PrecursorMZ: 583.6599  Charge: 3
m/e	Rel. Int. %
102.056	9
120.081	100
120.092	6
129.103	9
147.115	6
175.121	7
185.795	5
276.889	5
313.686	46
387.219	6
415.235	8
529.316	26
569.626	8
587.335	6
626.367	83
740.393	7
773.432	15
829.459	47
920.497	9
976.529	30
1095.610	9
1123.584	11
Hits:
1. RPFVSLEFFPPKER (confidence 0.90)
Error: +9.6 ppm
Bonds covered: 6 of 13
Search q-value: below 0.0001
Source protein: Methylenetetrahydrofolate reductase (metF, A0A4P6HMD2)
Precursor neutral mass: 1747.958 Da
Order taken from the database: R1-S5, L6-E7, P11-E13
Peak annotations: 102.056 E immonium, 120.081 F immonium, 175.121 y1, 313.686 y5++, 387.219 y6++, 415.235 b7++, 529.316 y4, 587.335 b5, 626.367 y5, 773.432 y6, 829.459 b7, 920.497 y7, 976.529 b8, 1095.610 a9, 1123.584 b9

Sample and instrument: The sample: material: cells; genotype: wild type; treatment: electron donor: ethanol; dose: 20 mM; medium: sulfate basal medium with cobalt and vitamin B12; time: mid-exponential phase. For digestion, trypsin was used. Acquisition: HCD on Orbitrap Exploris 480.